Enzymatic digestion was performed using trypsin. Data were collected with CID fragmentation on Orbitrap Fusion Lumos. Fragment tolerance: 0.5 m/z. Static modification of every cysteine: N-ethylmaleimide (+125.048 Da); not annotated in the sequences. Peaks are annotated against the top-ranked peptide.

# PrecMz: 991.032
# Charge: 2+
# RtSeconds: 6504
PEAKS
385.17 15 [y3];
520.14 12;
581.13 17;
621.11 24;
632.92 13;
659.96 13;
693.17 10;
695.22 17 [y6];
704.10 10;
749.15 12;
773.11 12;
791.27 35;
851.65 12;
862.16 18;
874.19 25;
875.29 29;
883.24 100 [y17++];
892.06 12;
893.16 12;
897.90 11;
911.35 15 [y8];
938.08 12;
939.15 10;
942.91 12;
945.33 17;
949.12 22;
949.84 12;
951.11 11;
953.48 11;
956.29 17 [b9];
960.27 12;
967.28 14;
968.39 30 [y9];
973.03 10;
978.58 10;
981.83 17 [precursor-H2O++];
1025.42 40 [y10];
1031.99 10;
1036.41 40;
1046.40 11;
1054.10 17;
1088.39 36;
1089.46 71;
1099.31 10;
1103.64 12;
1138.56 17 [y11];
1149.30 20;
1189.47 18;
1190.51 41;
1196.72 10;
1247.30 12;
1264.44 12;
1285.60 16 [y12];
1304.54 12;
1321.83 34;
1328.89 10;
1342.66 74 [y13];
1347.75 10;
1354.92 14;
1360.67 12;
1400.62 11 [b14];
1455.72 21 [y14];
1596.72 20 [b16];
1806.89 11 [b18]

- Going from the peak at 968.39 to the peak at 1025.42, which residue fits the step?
  The difference is 57.03, which corresponds to glycine (G), residue mass 57.02.

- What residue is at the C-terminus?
  R = arginine.

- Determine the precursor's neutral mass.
  Multiplying (m/z − 1.00728) by 2 gives a neutral mass of 1980.049 Da.

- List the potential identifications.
  NTPNVIGFLGGSENPVPLR
How sure: confident

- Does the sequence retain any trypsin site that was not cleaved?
  No, none.

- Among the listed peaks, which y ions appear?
  y3, y6, y8, y9, y10, y11, y12, y13, y14 and y17.

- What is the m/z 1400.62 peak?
  The peak at m/z 1400.62 is assigned to b14, which represents the first 14 residues (NTPNVIGFLGGSEN), charge 1+.